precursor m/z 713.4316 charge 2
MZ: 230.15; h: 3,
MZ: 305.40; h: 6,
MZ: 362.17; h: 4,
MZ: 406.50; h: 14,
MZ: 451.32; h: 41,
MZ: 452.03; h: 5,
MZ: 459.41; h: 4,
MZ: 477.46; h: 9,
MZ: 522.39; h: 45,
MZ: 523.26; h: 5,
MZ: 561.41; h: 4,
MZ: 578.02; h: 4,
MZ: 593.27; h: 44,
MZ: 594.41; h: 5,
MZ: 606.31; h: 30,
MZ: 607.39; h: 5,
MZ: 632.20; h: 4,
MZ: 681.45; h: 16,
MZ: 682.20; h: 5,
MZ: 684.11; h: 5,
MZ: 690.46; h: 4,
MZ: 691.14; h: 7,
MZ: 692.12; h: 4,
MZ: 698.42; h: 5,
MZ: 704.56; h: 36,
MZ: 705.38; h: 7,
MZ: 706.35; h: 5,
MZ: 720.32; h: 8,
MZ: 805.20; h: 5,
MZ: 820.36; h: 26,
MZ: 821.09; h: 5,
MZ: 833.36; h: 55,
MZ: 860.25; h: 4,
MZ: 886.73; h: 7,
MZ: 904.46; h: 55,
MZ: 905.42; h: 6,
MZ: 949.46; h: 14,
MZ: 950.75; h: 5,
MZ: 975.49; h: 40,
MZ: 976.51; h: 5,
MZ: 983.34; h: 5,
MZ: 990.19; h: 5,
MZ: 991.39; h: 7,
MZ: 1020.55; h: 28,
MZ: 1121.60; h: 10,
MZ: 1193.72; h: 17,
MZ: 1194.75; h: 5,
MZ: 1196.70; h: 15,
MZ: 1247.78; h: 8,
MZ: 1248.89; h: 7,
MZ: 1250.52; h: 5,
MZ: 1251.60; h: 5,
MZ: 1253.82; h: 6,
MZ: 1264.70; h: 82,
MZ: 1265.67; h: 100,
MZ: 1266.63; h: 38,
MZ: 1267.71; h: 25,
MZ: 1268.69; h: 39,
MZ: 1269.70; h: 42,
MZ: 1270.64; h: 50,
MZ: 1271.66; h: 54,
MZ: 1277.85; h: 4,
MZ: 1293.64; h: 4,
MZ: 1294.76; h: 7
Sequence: [+304.2071]-TAENLAAK[+304.2071] 0.99
Modifications: a TMTpro tag on the N-terminus and a TMTpro tag on K8
Chemical formula: C50[13C]14H110N12[15N]4O19
Error: +0.2 ppm
Matched intensity: 42%
Protein: 3-ketoacyl-CoA thiolase, mitochondrial (Acaa2, Q8BWT1)
Organism: Mus musculus
Order not shown by the fragments: none
Peak annotations:
451.32: y1+
522.39: y2+
593.27: y3+
820.36: y5+
949.46: y6+
1020.55: y7+
406.50: b1+
477.46: b2+
606.31: b3+
720.32: b4+
833.36: b5+
904.46: b6+
975.49: b7+
459.41: b2-H2O+
704.56: precursor-H2O++
523.26: y2+ M+1
594.41: y3+ M+1
607.39: b3+ M+1
905.42: b6+ M+1
976.51: b7+ M+1

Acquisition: Sample species: Mus musculus. Recorded for this sample: material: liver; mixed channels: liver from 8 mouse strains (129S1/SvImJ, A/J, C57BL/6J, CAST/EiJ, NOD/ShiLtJ, NZO/HlLtJ, PWK/PhJ, WSB/EiJ). The protein sample was treated with trypsin for digestion. Spectra were acquired by CID fragmentation; the instrument was Orbitrap Eclipse. Fragments were measured at unit resolution, so match them within 0.5 m/z.